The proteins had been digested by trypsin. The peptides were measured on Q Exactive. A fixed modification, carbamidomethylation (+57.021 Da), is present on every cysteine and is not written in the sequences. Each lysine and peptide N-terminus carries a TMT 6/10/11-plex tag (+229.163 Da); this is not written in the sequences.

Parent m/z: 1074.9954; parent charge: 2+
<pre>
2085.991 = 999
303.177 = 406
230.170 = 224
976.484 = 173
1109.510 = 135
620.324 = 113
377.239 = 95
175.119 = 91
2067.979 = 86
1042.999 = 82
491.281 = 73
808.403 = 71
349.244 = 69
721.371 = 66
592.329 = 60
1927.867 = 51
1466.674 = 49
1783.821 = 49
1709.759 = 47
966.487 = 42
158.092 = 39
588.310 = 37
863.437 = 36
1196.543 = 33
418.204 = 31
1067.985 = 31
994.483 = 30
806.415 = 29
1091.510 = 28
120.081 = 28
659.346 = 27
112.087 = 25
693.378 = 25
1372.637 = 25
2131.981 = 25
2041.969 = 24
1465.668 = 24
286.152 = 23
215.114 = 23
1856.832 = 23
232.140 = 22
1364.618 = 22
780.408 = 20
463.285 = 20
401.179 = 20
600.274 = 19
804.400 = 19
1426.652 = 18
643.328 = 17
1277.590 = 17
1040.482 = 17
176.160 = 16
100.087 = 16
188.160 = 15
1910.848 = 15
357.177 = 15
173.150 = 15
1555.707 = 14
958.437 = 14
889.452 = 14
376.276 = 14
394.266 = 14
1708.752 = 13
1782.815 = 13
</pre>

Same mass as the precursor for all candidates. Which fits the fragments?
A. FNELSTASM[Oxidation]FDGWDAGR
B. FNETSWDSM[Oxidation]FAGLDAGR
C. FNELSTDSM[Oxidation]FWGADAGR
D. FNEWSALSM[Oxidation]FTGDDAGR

B (FNETSWDSM[Oxidation]FAGLDAGR). Match counts for b and y ions: 7 for A, 16 for B, 7 for C and 8 for D.

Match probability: 99%
What each peak is: imm R-17 112.087, imm F 120.081, y1-17 158.092, y1 175.119, y2-17 215.114, whole tag 230.170, y2 232.140, y3-17 286.152, y3 303.177, a1 349.244, internal AGLD 357.177, b1 377.239, y4-17 401.179, y4 418.204, a2 463.285, b2 491.281, y6 588.310, a3 592.329, b3 620.324, y7 659.346, a4 693.378, b4 721.371, a5 780.408, y8 806.415, b5 808.403, y9-64 889.452, a6 966.487, y10-64 976.484, b6 994.483, y10 1040.482, prec-64^2 1042.999, y11-64 1091.510, b7 1109.510, b8 1196.543, y12-64 1277.590, y13-64 1364.618, b10-64 1426.652, y14-64 1465.668, y16-64 1708.752, b14-64 1782.815